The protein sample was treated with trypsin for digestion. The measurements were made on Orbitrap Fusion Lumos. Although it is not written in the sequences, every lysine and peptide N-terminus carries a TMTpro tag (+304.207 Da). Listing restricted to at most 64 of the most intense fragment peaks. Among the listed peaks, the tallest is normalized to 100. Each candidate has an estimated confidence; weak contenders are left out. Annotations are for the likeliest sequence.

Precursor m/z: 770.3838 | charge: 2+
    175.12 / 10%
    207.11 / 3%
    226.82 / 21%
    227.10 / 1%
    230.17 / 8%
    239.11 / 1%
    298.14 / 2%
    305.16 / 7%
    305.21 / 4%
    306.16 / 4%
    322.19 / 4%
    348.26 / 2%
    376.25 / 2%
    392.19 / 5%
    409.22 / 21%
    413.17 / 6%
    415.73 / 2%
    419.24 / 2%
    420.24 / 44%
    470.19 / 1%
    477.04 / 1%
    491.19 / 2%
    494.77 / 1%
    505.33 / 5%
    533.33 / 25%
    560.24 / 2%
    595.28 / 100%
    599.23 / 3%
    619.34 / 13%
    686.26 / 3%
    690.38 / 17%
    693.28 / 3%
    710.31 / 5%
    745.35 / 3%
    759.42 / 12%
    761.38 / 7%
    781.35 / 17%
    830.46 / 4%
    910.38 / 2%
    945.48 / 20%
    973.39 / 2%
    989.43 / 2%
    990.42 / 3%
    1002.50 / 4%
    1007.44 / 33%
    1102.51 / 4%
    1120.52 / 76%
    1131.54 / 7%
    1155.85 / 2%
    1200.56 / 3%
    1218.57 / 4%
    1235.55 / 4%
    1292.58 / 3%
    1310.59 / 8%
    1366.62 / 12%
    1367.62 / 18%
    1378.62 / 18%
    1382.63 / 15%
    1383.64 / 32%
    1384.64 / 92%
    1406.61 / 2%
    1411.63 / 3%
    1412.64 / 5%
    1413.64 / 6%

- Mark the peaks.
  {"175.12": "y1 +R", "322.19": "y2 +F", "409.22": "y3 +S", "595.28": "y5 +GE", "710.31": "y6 +D", "781.35": "y7 +A", "910.38": "y8 +E", "1007.44": "y9 +P", "1120.52": "y10 +L", "420.24": "b1 +D", "533.33": "b2 +L", "759.42": "b4 +PE", "830.46": "b5 +A", "945.48": "b6 +D", "1002.50": "b7 +G", "1131.54": "b8 +E", "1218.57": "b9 +S", "305.16": "y2-NH3", "392.19": "y3-NH3", "693.28": "y6-NH3", "989.43": "y9-H2O", "990.42": "y9-NH3", "1102.51": "y10-H2O", "1200.56": "b9-H2O", "505.33": "a2", "761.38": "prec-H2O++", "227.10": "internal-PE", "298.14": "internal-PEA", "413.17": "internal-PEAD", "470.19": "internal-PEADG", "599.23": "internal-PEADGE", "305.21": "cleaved tag"}

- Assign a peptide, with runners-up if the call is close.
  DLPEADGESFR
Estimated probability: 99%